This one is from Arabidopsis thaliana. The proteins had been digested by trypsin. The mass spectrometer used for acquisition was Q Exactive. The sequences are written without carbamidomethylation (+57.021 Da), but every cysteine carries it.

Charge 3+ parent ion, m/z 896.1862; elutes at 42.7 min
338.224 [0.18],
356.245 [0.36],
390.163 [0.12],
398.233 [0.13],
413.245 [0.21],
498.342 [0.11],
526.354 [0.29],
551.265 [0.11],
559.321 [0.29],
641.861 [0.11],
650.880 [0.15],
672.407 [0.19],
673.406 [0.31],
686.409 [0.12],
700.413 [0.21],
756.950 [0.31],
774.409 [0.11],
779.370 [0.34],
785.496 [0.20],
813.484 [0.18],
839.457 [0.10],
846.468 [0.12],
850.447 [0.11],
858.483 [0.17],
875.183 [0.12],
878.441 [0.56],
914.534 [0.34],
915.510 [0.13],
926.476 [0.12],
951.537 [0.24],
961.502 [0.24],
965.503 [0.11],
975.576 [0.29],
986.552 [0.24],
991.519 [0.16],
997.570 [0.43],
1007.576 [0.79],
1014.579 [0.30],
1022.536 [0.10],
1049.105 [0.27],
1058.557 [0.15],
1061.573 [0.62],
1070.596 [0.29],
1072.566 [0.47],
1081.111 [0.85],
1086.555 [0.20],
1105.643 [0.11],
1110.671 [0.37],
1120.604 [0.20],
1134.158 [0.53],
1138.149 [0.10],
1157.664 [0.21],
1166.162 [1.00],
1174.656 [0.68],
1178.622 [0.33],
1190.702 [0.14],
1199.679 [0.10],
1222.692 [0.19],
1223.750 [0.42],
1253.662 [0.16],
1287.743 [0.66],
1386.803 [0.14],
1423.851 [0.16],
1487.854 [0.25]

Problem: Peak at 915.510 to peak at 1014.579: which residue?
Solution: A difference of 99.069 is observed; it matches valine (V), residue mass 99.068.

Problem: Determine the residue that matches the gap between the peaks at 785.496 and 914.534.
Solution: It works out to 129.038, which fits glutamate (E) (residue mass 129.043).

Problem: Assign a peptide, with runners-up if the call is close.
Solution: GGKIGLFGGAGVGKTVLIM(+15.99)ELINNIAK (prob. 0.99)

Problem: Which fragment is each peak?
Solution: 559.32 y5+ | 672.41 y6+ | 785.50 y7+ | 914.53 y8+ | 1061.57 y9+ | 1174.66 y10+ | 1287.74 y11+ | 1386.80 y12+ | 1487.85 y13+ | 1007.58 y20++ | 1081.11 y21++ | 1166.16 y23++ | 1222.69 y24++ | 413.25 b5+ | 673.41 b7+ | 858.48 b10+ | 915.51 b11+ | 1014.58 b12+ | 1199.68 b14+ | 650.88 b15++ | 700.41 b16++ | 756.95 b17++ | 813.48 b18++ | 951.54 b20++ | 997.57 y9-CH4SO+ | 1423.85 y13-CH4SO+ | 975.58 y20-CH4SO++ | 1049.11 y21-CH4SO++ | 1134.16 y23-CH4SO++ | 1157.66 y23-NH3++ | 1190.70 y24-CH4SO++ | 338.22 b4-H2O+ | 641.86 b15-H2O++